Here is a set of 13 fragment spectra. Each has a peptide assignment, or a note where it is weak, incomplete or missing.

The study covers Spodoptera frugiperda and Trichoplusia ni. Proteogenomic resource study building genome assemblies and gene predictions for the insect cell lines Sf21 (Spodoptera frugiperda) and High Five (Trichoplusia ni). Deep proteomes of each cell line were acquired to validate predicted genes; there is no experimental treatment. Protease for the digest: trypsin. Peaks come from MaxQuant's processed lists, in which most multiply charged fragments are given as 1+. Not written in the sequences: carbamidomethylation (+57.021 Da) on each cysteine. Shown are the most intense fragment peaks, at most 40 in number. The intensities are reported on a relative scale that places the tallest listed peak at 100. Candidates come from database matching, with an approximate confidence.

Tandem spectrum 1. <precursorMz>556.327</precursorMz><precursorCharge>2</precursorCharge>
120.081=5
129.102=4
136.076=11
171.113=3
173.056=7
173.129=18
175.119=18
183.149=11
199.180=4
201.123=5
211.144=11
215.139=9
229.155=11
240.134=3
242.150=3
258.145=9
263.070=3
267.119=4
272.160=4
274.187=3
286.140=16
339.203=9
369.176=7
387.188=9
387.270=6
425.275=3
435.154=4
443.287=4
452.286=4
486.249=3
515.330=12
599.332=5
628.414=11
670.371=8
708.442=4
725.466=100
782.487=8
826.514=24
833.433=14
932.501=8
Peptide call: DGLTPLQLVR
How sure: 0.99
Other candidates: none close
Monoisotopic mass: 1110.6397 Da; Explained intensity: 71%; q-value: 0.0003
Fragment ions: 175.119 y1, 274.187 y2, 387.270 y3, 515.330 y4, 628.414 y5, 725.466 y6, 826.514 y7, 173.056 b2, 286.140 b3, 387.188 b4, 708.442 y6-NH3, 369.176 b4-H2O, 258.145 a3, 171.113 GL internal, 183.149 PL-CO internal, 211.144 PL internal, 215.139 LT internal, 242.150 LQ internal, 272.160 GLT internal, 339.203 PLQ internal, 425.275 LTPL internal, 452.286 PLQL internal

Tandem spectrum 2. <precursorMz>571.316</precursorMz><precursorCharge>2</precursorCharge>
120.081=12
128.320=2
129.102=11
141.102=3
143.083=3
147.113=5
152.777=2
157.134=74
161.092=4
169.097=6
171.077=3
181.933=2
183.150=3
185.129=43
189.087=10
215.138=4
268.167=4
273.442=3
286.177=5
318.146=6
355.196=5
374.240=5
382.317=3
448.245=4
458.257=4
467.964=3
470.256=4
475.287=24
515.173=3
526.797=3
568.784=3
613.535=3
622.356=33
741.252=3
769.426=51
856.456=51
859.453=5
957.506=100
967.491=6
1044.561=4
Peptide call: ALTSFFTNIK
How sure: 0.99
Other candidates: none close
Monoisotopic mass: 1140.6179 Da; Explained intensity: 86%; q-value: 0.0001
Fragment ions: 147.113 y1, 374.240 y3, 475.287 y4, 622.356 y5, 769.426 y6, 856.456 y7, 957.506 y8, 185.129 b2, 286.177 b3, 129.102 y1-H2O, 458.257 y4-NH3, 526.797 y9-H2O^2+, 268.167 b3-H2O, 355.196 b4-H2O, 157.134 a2, 161.092 TS-CO internal, 171.077 TS-H2O internal, 189.087 TS internal, 215.138 LT internal, 120.081 F immonium

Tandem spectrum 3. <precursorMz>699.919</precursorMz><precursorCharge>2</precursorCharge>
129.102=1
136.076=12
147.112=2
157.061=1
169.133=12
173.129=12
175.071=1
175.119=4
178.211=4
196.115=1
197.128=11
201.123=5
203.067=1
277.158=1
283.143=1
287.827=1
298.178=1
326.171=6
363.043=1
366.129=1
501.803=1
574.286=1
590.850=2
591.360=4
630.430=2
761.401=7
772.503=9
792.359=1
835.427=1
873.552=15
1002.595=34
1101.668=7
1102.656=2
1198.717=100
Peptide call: TVPVETAATLLKR
How sure: 0.99
Other candidates: none close
Monoisotopic mass: 1397.8242 Da; Explained intensity: 82%; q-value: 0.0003
Fragment ions: 175.119 y1, 630.430 y5, 772.503 y7, 873.552 y8, 1002.595 y9, 501.803 y9^2+, 1101.668 y10, 1198.717 y11, 201.123 b2, 298.178 b3, 173.129 a2, 169.133 VP-CO internal, 197.128 VP internal, 326.171 PVE internal

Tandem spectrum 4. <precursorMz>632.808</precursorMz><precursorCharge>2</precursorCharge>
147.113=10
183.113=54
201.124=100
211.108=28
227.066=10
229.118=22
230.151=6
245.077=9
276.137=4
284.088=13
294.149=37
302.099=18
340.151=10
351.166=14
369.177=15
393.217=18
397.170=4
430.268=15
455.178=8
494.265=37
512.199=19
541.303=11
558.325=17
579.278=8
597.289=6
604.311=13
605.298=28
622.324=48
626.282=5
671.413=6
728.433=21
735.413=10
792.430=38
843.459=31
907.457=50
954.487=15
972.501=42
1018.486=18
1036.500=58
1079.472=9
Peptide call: EVEDGIQTVM(+15.99)K
How sure: 0.99
Other candidates: none close
Monoisotopic mass: 1263.6017 Da; Explained intensity: 84%; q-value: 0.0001
Fragment ions: 147.113 y1, 294.149 y2, 393.217 y3, 494.265 y4, 622.324 y5, 735.413 y6, 792.430 y7, 907.457 y8, 1036.500 y9, 229.118 b2, 230.151 y2-CH4SO, 276.137 y2-H2O, 430.268 y4-CH4SO, 558.325 y5-CH4SO, 604.311 y5-H2O, 605.298 y5-NH3, 671.413 y6-CH4SO, 728.433 y7-CH4SO, 843.459 y8-CH4SO, 972.501 y9-CH4SO, 1018.486 y9-H2O, 211.108 b2-H2O, 340.151 b3-H2O, 455.178 b4-H2O, 512.199 b5-H2O, 201.124 a2, 227.066 ED-H2O internal, 245.077 ED internal, 284.088 EDG-H2O internal, 302.099 EDG internal

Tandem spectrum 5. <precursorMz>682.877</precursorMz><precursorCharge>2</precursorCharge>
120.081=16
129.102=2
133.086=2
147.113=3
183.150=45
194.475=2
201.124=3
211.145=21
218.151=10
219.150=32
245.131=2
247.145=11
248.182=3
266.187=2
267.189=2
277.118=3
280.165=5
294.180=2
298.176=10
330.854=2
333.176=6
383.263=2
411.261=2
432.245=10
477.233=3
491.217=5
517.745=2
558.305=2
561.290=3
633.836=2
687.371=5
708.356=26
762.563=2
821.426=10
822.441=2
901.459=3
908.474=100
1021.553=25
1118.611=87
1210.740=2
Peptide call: VFPISIFEVDAK
How sure: 0.99
Other candidates: none close
Monoisotopic mass: 1363.7388 Da; Explained intensity: 91%; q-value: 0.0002
Fragment ions: 147.113 y1, 218.151 y2, 333.176 y3, 432.245 y4, 561.290 y5, 708.356 y6, 908.474 y8, 1021.553 y9, 1118.611 y10, 247.145 b2, 129.102 y1-H2O, 201.124 y2-NH3, 219.150 a2, 183.150 PI-CO internal, 211.145 PI internal, 277.118 FE internal, 280.165 PIS-H2O internal, 298.176 PIS internal, 411.261 PISI internal, 477.233 SIFE internal, 491.217 FEVD internal, 687.371 PISIFE internal, 120.081 F immonium

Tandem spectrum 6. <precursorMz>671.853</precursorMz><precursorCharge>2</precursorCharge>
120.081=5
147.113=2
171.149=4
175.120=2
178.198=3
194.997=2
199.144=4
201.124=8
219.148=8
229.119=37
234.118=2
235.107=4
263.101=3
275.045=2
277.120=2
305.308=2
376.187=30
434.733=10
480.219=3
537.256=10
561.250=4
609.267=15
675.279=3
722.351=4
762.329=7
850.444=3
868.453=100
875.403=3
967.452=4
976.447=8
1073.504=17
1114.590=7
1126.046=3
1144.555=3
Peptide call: VEFVPGTSHEIK
How sure: 0.90
Other candidates: none close
Monoisotopic mass: 1341.6929 Da; Explained intensity: 69%; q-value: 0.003
Fragment ions: 147.113 y1, 868.453 y8, 434.733 y8^2+, 1114.590 y10, 229.119 b2, 376.187 b3, 850.444 y8-H2O, 201.124 a2, 277.120 EF internal, 480.219 PGTSH internal, 609.267 PGTSHE internal, 120.081 F immonium

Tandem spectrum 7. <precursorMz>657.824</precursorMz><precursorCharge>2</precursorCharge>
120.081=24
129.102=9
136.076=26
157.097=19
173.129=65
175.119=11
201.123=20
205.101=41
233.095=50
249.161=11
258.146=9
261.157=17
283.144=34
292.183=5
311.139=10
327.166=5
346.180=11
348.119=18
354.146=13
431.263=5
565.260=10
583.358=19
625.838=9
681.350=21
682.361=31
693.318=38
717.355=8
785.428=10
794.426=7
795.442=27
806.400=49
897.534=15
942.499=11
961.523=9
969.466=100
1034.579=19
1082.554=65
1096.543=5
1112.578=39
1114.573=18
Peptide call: TMIYLQQMMR
How sure: 0.99
Other candidates: none close
Monoisotopic mass: 1313.6294 Da; Explained intensity: 44%; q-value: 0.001
Fragment ions: 175.119 y1, 565.260 y4, 693.318 y5, 806.400 y6, 969.466 y7, 1082.554 y8, 233.095 b2, 346.180 b3, 205.101 a2, 136.076 Y immonium

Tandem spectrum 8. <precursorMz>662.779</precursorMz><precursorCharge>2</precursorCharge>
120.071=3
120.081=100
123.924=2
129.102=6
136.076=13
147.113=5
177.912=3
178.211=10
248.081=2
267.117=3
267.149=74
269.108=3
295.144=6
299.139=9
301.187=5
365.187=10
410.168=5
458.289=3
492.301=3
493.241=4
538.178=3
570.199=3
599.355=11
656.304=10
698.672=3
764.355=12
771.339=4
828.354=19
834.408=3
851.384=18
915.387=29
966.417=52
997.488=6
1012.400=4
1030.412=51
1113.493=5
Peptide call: FFDSGDYQM(+15.99)AK
How sure: 0.99
Other candidates: none close
Monoisotopic mass: 1323.5442 Da; Explained intensity: 85%; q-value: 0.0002
Fragment ions: 147.113 y1, 365.187 y3, 493.241 y4, 656.304 y5, 771.339 y6, 828.354 y7, 915.387 y8, 1030.412 y9, 295.144 b2, 410.168 b3, 129.102 y1-H2O, 301.187 y3-CH4SO, 764.355 y7-CH4SO, 851.384 y8-CH4SO, 966.417 y9-CH4SO, 1012.400 y9-H2O, 267.149 a2, 120.081 F immonium, 136.076 Y immonium

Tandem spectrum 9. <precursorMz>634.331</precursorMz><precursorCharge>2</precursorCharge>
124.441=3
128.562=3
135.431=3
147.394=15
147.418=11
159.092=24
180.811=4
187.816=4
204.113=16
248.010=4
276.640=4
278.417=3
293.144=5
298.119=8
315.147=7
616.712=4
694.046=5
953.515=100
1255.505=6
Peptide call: WQPAERPQQK
How sure: 0.60
Other candidates: another sequence or form (0.40)
Fragment ions: 953.515 y8, 315.147 b2, 298.119 b2-NH3, 159.092 W immonium

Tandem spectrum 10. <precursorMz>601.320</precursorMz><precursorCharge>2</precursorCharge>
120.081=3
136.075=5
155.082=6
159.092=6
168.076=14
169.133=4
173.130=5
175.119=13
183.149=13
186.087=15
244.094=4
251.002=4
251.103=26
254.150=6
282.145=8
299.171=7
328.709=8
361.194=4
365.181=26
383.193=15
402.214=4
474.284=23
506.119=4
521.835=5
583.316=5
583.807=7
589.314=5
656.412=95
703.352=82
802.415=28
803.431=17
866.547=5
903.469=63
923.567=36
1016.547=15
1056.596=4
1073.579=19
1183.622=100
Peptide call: QGLTVNDLWR
How sure: 0.99
Other candidates: none close
Monoisotopic mass: 1200.6251 Da; Explained intensity: 45%; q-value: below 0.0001
Fragment ions: 175.119 y1, 361.194 y2, 474.284 y3, 589.314 y4, 703.352 y5, 802.415 y6, 903.469 y7, 1016.547 y8, 1073.579 y9, 186.087 b2, 299.171 b3, 168.076 b2-H2O, 282.145 b3-NH3, 383.193 b4-NH3, 159.092 W immonium

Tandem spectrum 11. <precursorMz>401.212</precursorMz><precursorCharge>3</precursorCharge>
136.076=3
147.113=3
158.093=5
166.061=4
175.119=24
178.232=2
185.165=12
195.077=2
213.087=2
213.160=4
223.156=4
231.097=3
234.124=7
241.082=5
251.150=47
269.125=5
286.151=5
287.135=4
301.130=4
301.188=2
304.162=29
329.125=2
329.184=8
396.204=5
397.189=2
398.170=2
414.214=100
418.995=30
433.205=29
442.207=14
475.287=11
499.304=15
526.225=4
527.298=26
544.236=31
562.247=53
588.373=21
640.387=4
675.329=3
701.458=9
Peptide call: LHYLIEEER
How sure: 0.99
Other candidates: none close
Monoisotopic mass: 1200.6139 Da; Explained intensity: 71%; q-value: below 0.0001
Fragment ions: 175.119 y1, 304.162 y2, 433.205 y3, 562.247 y4, 675.329 y5, 251.150 b2, 414.214 b3, 527.298 b4, 640.387 b5, 158.093 y1-NH3, 286.151 y2-H2O, 287.135 y2-NH3, 544.236 y4-H2O, 396.204 b3-H2O, 223.156 a2, 499.304 a4, 301.130 HY internal, 136.076 Y immonium

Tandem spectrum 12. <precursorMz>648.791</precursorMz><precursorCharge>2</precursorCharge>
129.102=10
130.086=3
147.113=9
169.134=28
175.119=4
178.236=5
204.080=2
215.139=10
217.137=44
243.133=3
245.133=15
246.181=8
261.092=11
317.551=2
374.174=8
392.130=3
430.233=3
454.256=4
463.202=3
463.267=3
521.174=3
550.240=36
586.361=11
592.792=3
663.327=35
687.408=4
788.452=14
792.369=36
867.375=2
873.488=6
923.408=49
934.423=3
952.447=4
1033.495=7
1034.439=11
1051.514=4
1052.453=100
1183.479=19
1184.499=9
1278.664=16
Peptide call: IMEMELSCQR
How sure: 0.99
Other candidates: none close
Monoisotopic mass: 1295.5672 Da; Explained intensity: 71%; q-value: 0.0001
Fragment ions: 175.119 y1, 463.202 y3, 550.240 y4, 663.327 y5, 792.369 y6, 923.408 y7, 1052.453 y8, 1183.479 y9, 245.133 b2, 374.174 b3, 1034.439 y8-H2O, 217.137 a2, 215.139 EL-CO internal, 243.133 EL internal, 261.092 ME internal, 392.130 MEM internal, 521.174 MEME internal

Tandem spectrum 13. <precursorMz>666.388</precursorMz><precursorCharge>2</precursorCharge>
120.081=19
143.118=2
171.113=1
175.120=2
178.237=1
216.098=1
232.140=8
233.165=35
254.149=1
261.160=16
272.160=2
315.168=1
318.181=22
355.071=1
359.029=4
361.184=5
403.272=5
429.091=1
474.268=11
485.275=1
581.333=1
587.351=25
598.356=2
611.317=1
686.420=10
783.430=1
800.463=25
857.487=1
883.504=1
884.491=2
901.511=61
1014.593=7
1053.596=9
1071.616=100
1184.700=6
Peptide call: FLGLTNVLLEGR
How sure: 0.99
Other candidates: none close
Monoisotopic mass: 1330.7609 Da; Explained intensity: 93%; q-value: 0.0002
Fragment ions: 175.120 y1, 232.140 y2, 361.184 y3, 474.268 y4, 587.351 y5, 686.420 y6, 800.463 y7, 901.511 y8, 1014.593 y9, 1071.616 y10, 1184.700 y11, 261.160 b2, 318.181 b3, 783.430 y7-NH3, 883.504 y8-H2O, 884.491 y8-NH3, 233.165 a2, 143.118 LG-CO internal, 171.113 LG internal, 216.098 TN internal, 254.149 GLT-H2O internal, 272.160 GLT internal, 315.168 TNV internal, 120.081 F immonium